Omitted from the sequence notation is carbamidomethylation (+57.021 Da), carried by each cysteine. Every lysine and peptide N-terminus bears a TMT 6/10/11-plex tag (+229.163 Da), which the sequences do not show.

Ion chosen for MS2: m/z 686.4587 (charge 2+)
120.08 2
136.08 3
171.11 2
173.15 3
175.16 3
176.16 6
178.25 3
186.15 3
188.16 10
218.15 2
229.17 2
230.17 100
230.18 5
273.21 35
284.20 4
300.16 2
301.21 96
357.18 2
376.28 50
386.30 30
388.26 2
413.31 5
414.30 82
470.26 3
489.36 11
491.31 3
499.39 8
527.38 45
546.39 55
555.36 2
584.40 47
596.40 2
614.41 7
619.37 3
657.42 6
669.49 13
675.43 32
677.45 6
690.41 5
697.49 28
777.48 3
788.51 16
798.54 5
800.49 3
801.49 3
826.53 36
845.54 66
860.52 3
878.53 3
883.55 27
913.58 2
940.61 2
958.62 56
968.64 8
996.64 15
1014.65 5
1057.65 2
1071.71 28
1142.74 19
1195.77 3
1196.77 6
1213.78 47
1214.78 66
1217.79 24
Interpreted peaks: 376.28 is y1; 489.36 is y2; 546.39 is y3; 675.43 is y4; 788.51 is y5; 845.54 is y6; 958.62 is y7; 1071.71 is y8; 301.21 is b1; 414.30 is b2; 527.38 is b3; 584.40 is b4; 697.49 is b5; 826.53 is b6; 883.55 is b7; 996.64 is b8; 657.42 is y4-H2O; 940.61 is y7-H2O; 273.21 is a1; 386.30 is a2; 499.39 is a3; 669.49 is a5; 798.54 is a6; 968.64 is a8; 677.45 is precursor-H2O(2+); 171.11 is internal LG; 284.20 is internal ILG; 300.16 is internal GLE; 357.18 is internal GLEG; 230.17 is tag ion
Call: AILGLEGLK
ID confidence: 99%
PTMs: only the fixed ones; Elemental formula: C58[13C]8H116N12[15N]2O16; Monoisotopic mass: 1370.8903 Da; Matched intensity: 78%; Cleavages seen: 8 of 8; Source protein: GTP 3',8-cyclase (moaA, B8FNT1); Location: 209-217; Measured neutral mass: 1370.903 Da

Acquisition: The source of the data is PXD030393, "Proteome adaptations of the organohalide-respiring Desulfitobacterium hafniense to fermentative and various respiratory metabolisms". Taxon: Desulfitobacterium hafniense DCB-2. Conditions of this sample: strain: DCB-2; material: cells; extract: OFF-Gel peptide fraction; fraction: 07. Peptides were generated by digestion with trypsin. Instrument = Orbitrap Fusion Lumos; fragmentation = HCD.